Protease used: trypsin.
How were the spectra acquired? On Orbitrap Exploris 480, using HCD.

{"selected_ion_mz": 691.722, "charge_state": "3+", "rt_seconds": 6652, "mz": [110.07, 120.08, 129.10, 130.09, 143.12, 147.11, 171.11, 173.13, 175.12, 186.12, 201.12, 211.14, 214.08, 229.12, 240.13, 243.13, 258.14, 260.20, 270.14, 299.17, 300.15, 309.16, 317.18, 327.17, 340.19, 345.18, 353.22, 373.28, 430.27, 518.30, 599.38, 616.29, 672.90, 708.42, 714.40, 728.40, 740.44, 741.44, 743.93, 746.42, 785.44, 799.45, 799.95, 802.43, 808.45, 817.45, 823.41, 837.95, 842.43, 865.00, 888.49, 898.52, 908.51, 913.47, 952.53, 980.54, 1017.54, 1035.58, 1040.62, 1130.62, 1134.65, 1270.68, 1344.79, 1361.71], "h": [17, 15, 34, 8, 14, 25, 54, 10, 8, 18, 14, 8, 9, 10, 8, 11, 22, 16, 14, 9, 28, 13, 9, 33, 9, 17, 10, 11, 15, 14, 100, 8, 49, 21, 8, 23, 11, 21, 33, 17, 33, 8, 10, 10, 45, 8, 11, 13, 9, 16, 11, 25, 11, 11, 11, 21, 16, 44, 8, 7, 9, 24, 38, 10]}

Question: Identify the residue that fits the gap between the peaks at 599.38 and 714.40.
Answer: Peak-to-peak difference 115.02; matches aspartate (D), residue mass 115.03.

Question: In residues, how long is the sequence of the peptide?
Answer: 20 residues long.

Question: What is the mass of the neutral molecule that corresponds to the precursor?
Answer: Result 2072.144 Da; calc: (m/z − 1.00728) × 3.

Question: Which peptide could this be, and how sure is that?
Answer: IGSSLEAAPLVHIADPELLK [very high, 99%]

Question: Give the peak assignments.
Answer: 599.38 is y5+, 171.11 is b2+, 672.90 is y12++, 808.45 is y15++, 1035.58 is y9+, 1344.79 is y12+, 129.10 is y1-H2O+, 785.44 is y7+, 743.93 is y14++, 327.17 is b4-H2O+, 898.52 is y8+, 147.11 is y1+, 258.14 is b3+, 708.42 is y13++, 980.54 is y19++, 110.07 is H immonium, 345.18 is b4+, 865.00 is y16++, 260.20 is y2+, 518.30 is y9++, 201.12 is int SL, 143.12 is a2+, 243.13 is int LE, 908.51 is y17++, 373.28 is y3+, 799.95 is y15-H2O++ isotope, 353.22 is int AAPL, 173.13 is int SL-CO, 1134.65 is y10+, 340.19 is int PEL, 317.18 is a4+, 714.40 is y6+, 240.13 is b3-H2O+, 799.45 is y15-H2O++, 211.14 is int PL, 130.09 is y1-NH3+
Probable co-eluting peptide: ADLVAFGKPFIANPDLVER, charge 3, m/z 691.37; its peaks: 175.12 is y1+, 300.15 is b3+, 728.40 is y6+, 842.43 is y7+, 913.47 is y8+, 1270.68 is y11+